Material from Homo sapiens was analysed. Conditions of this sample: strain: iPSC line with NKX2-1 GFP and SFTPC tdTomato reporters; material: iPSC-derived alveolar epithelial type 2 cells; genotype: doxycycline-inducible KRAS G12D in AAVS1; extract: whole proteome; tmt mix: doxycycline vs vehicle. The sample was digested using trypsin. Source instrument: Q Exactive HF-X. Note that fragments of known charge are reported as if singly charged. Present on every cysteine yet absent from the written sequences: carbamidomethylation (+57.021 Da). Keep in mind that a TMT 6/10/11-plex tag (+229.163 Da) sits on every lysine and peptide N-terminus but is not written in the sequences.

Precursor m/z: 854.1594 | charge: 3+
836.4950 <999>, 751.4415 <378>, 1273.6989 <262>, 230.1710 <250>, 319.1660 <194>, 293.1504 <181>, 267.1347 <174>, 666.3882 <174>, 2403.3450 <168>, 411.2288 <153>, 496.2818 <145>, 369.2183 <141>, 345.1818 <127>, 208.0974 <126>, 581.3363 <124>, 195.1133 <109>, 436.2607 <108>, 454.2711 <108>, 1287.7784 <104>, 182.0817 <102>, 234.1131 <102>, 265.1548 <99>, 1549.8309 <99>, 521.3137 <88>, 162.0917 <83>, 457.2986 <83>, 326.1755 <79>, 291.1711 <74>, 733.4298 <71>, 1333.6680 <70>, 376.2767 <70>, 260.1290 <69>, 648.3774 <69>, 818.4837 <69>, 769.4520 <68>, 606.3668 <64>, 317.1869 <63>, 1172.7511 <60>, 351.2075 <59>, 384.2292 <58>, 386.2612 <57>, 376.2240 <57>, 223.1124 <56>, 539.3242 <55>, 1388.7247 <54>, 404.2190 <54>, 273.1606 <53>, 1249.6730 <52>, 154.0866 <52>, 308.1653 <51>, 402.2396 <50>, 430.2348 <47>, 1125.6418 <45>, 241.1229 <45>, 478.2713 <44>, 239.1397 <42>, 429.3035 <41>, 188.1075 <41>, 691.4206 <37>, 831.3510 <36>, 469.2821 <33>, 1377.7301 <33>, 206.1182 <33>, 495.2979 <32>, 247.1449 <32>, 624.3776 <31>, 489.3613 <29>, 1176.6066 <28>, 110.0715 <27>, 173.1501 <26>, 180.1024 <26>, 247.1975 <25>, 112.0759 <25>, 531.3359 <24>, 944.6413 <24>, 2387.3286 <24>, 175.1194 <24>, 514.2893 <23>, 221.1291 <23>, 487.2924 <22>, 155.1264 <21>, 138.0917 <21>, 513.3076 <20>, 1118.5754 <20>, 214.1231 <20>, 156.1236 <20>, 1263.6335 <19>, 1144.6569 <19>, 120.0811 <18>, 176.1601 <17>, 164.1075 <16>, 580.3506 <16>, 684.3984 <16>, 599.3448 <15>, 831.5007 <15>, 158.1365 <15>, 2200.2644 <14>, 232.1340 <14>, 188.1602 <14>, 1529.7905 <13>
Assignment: MILKIDDIRKPGESEE - highly likely
Modifications: only the fixed ones; Molecular formula: C104[13C]12H197N24[15N]3O34S; Intensity explained: 10%; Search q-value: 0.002; Organism: Homo sapiens; Order not fixed by the main ion series: I2-K4, I5-D6, I8-E16
Peaks accounted for:
1273.6989 → y9
1388.7247 → y10
2200.2644 → y15
944.6413 → b4
1172.7511 → b6
1287.7784 → b7
230.1710 → intact tag